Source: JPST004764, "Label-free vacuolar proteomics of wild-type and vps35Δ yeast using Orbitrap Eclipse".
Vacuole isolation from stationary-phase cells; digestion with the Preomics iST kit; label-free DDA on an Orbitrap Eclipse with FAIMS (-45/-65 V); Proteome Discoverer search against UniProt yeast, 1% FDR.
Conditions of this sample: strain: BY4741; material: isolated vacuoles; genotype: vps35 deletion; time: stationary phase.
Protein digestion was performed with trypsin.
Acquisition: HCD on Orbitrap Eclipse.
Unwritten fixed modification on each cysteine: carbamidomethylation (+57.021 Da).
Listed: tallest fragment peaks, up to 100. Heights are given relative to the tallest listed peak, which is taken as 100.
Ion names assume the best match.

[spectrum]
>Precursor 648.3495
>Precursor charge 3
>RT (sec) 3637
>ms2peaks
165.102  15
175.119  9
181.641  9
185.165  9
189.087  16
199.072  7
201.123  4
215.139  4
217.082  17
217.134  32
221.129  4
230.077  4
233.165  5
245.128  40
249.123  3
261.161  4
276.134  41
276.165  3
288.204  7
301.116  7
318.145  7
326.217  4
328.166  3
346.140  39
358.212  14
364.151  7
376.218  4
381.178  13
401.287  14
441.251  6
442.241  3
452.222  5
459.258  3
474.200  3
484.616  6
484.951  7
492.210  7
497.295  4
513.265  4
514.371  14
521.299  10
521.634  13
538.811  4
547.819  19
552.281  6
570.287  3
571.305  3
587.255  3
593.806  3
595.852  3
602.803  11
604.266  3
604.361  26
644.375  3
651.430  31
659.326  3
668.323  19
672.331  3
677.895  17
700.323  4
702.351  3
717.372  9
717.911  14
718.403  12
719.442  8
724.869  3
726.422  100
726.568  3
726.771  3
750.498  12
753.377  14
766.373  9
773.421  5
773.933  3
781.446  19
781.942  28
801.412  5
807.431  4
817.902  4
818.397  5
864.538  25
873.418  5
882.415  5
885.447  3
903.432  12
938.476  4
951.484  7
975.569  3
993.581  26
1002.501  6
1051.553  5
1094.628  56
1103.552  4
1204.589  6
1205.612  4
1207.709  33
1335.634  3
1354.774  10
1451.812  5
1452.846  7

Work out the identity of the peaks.
175.12 y1 +R | 288.20 y2 +L | 401.29 y3 +L | 514.37 y4 +L | 651.43 y5 +H | 326.22 y5(2+) | 750.50 y6 +V | 864.54 y7 +N | 993.58 y8 +E | 497.30 y8(2+) | 1094.63 y9 +T | 547.82 y9(2+) | 1207.71 y10 +L | 604.36 y10(2+) | 1354.77 y11 +F | 677.90 y11(2+) | 726.42 y12(2+) +P | 217.08 b2 +DT | 364.15 b3 +F | 492.21 b4 +Q | 975.57 y8-18 | 538.81 y9-18(2+) | 595.85 y10-17(2+) | 717.91 y12-17(2+) | 781.45 y13-18(2+) | 781.94 y13-17(2+) | 199.07 b2-18 | 346.14 b3-18 | 474.20 b4-18 | 189.09 a2 | 215.14 int. LT | 217.13 int. PF-28 | 221.13 int. TF-28 | 233.17 int. FL-28 | 245.13 int. PF | 249.12 int. TF | 261.16 int. FL | 276.13 int. FQ | 358.21 int. PFL | 459.26 int. PFLT

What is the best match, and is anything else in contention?
DTFQPFLTENVHLLLR
Conf.: 99%

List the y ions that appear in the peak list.
y1, y2, y3, y4, y5, y6, y7, y8, y9, y10, y11 and y12.